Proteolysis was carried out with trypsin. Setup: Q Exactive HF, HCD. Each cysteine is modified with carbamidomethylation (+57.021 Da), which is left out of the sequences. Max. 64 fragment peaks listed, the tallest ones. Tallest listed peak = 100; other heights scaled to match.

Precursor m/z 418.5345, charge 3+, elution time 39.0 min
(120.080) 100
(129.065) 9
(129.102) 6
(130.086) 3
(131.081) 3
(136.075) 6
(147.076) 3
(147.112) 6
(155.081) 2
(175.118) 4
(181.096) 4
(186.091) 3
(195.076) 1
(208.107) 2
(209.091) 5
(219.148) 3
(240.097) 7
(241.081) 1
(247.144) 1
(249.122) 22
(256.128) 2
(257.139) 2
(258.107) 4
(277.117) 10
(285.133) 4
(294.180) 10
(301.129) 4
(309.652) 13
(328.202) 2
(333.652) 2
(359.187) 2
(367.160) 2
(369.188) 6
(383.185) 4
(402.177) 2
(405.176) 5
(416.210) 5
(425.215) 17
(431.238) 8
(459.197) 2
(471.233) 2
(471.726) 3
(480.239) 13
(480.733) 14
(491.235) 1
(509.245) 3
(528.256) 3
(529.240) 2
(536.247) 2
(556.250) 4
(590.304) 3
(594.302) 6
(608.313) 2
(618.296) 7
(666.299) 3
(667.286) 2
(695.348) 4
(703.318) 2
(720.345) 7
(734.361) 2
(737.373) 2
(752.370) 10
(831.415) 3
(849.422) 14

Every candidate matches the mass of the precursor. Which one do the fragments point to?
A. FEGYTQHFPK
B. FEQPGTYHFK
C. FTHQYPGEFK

It is B, FEQPGTYHFK. b and y ions with a match: 2 for A, 10 for B and 4 for C.

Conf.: almost certain
Explained peaks: y1 +K (147.112); y2 +F (294.180); y3 +H (431.238); y4 +Y (594.302); y5 +T (695.348); y6 +G (752.370); y7 +P (849.422); y7²⁺ (425.215); b2 +FE (277.117); b3 +Q (405.176); y1-H2O (129.102); y1-NH3 (130.086); y6-H2O (734.361); y7-H2O (831.415); y7-H2O²⁺ (416.210); y8-H2O²⁺ (480.239); y8-NH3²⁺ (480.733); a2 (249.122); int(PG) (155.081); int(EQ-H2O) (240.097); int(PGT) (256.128); int(HF-CO) (257.139); int(EQ) (258.107); int(HF) (285.133); int(YH) (301.129); int(TYH) (402.177); int(GTYH) (459.197); int(PGTYH) (556.250); int(PGTYHF) (703.318); imm(F) (120.080); imm(Y) (136.075)